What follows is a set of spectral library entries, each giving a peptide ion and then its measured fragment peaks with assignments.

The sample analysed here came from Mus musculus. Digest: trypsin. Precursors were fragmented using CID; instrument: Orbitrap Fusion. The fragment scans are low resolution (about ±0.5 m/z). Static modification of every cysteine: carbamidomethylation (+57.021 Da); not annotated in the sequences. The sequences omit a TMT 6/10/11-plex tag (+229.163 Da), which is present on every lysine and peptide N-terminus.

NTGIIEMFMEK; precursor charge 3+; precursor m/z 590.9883
505.38,999 y(2);
376.26,739 y(1);
636.43,603 y(3);
568.47,560 b(8)^2+;
633.86,325 b(9)^2+;
698.41,260 b(10)^2+;
988.67,249 b(7);
857.58,235 b(6);
783.58,180 y(4);
494.89,161 b(7)^2+;
1135.68,149 b(8);
615.39,101 b(4);
728.58,95 b(5);
487.39,81 y(2)-H2O;
618.42,80 y(3)-H2O;
429.24,53 b(6)^2+;
408.28,53;
637.42,50 y(3) isotope;
506.30,47 y(2) isotope;
458.04,46 y(5)^2+;
392.24,44 y(4)^2+;
989.69,42 b(7) isotope;
765.40,42 y(4)-H2O;
377.26,36 y(1) isotope;
279.14,35;
313.41,34;
554.49,33;
914.54,31 y(5);
782.50,27;
504.46,23;
365.17,21;
633.01,21;
522.38,21 y(6)^2+;
668.34,21;
261.18,19;
781.43,17;
987.95,17;
243.19,14;
230.27,14;
539.17,14;
344.36,14;
1136.81,14 b(8) isotope;
858.47,14 b(6) isotope;
358.25,14;
635.72,13;
448.65,13;
410.08,12;
647.34,12;
729.76,12 b(5) isotope;
262.19,12;
415.42,12;
251.20,12;
600.76,11;
689.34,11
Reliability: almost certain, 99%

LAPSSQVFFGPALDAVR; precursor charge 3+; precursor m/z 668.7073
798.53,999 y(8);
741.52,751 y(7);
632.73,702 b(10)^2+;
457.00,599 b(7)^2+;
603.89,564 b(9)^2+;
530.27,519 b(8)^2+;
945.62,476 y(9);
799.52,447 y(8) isotope;
742.49,353 y(7) isotope;
604.54,318;
530.99,312;
912.64,309 b(7);
813.60,265 b(6);
371.58,235 y(7)^2+;
414.47,223 b(2);
1092.78,204 y(10);
946.52,195 y(9) isotope;
773.29,167 b(13)^2+;
814.55,166 b(6) isotope;
913.82,119 b(7) isotope;
1093.66,118 y(10) isotope;
1060.02,111;
1263.85,107 b(10);
850.56,106;
866.62,103;
660.76,103 y(12)^2+;
546.72,101 y(10)^2+;
641.68,95;
651.28,93;
598.44,90 b(4);
547.36,82;
915.99,78;
743.56,77;
473.67,74 y(9)^2+;
460.35,71 y(4);
808.74,70;
662.81,69;
595.49,65;
655.36,65;
659.76,64;
1060.84,62;
573.43,59 y(5);
793.43,58;
580.74,58;
400.25,57;
701.50,55;
274.35,54 y(2);
644.44,53 y(6);
646.43,53;
537.19,51;
554.41,50;
633.44,49;
818.82,49;
848.56,45;
596.61,44;
648.39,44;
947.74,44;
806.02,41;
1061.81,40;
461.43,39;
314.47,37;
523.59,37;
475.50,37;
893.94,36
Reliability: almost certain, 99%

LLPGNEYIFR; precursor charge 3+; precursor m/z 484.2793
435.37,999 y(3);
598.42,801 y(4);
456.37,712 b(2);
599.40,616;
436.41,367 y(3) isotope;
322.24,331 y(2);
457.40,259 b(2) isotope;
427.90,253;
398.26,252;
516.26,251;
509.07,249 b(7)^2+;
854.52,186;
610.45,184 b(4);
724.53,176 b(5);
500.54,172;
517.24,167;
853.60,162 b(6);
476.06,133;
565.70,117 b(8)^2+;
323.37,110;
341.27,109;
427.17,101 b(6)^2+;
725.59,100 b(5) isotope;
728.48,99;
628.70,98;
362.98,96 b(5)^2+;
611.63,92 b(4) isotope;
470.16,85;
399.23,77;
462.63,75;
269.22,71;
556.87,68;
600.46,68;
557.48,67;
376.28,67;
468.36,67;
639.55,67;
727.54,65 y(5);
1017.61,62;
478.72,60;
298.46,52;
455.63,51;
414.26,49;
400.34,48;
467.01,48;
175.21,47 y(1);
448.73,45;
473.36,44;
244.11,44;
730.73,42;
421.63,42;
498.39,42 y(8)^2+;
297.25,41;
419.20,41;
489.90,40;
518.11,40;
443.86,38;
538.14,37;
270.25,36;
364.94,35;
377.54,32;
477.66,30;
786.56,29;
504.44,28
Reliability: almost certain, 99%